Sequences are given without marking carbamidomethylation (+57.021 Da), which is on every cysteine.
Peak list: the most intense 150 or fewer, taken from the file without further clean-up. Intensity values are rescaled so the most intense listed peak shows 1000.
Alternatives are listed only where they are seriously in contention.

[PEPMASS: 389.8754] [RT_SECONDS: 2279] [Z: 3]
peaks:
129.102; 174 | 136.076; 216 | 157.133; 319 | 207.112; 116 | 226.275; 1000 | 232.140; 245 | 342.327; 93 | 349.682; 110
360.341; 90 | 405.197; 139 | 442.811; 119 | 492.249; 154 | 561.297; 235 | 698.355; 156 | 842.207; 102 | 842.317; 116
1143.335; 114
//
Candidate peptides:
* ALGVEHTIDGR (probable)
PTMs: none
Calculated monoisotopic mass: 1166.6044 Da
Error: -0.0 ppm
Explained intensity: 39%
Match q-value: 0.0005
From protein: RRM domain-containing protein (CHLRE_16g662702v5, A0A2K3CTM9)
Protein positions: 76-86
Neutral mass: 1166.604 Da
Explained peaks:
ion	m/z
a2	157.133
y2	232.140
y6(2+)	349.682
y7-18(2+)	405.197
y9(2+)	492.249
y5	561.297
y6	698.355

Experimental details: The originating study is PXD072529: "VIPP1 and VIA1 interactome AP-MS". The study's record names Synechocystis sp. PCC 6803 and Chlamydomonas reinhardtii. Experimental condition: extract: co-immunoprecipitation eluate, in-gel trypsin digest. Proteins were cut into peptides with trypsin. These are HCD spectra.